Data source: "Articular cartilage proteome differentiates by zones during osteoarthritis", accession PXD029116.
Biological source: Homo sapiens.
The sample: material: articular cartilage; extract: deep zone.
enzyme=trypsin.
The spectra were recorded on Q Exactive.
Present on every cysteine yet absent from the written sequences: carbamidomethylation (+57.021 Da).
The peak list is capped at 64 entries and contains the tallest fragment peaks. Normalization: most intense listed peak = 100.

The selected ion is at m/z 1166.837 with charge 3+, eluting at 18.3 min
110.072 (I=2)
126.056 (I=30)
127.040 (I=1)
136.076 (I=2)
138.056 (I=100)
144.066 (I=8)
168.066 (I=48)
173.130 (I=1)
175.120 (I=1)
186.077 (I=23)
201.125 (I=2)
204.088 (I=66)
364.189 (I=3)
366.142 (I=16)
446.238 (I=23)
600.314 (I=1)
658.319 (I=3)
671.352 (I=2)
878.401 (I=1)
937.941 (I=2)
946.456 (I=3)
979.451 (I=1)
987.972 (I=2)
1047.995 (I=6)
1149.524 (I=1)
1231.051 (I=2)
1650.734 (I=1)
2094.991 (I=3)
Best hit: TVYVHANQTGYPDPSSR plus an N-glycan near 1607 Da; its composition is open
Reliability: highly likely
Next best: nothing close
Assignments:
ion	m/z
y(1)+	175.120
y(4)+	446.238
y(6)+	658.319
y(8)+	878.401
y(9)+	979.451
b(2)+	201.125
b(3)+	364.189
b(5)+	600.314
b(6)+	671.352
a(2)+	173.130
HexNAc fragment	138.056
HexNAc fragment	144.066
HexNAc-2H2O	168.066
HexNAc-H2O	186.077
HexNAc	204.088
HexHexNAc	366.142
Y0++	946.456
Y1++	1047.995
Y2++	1149.524
Y1+	2094.991
H immonium	110.072
Y immonium	136.076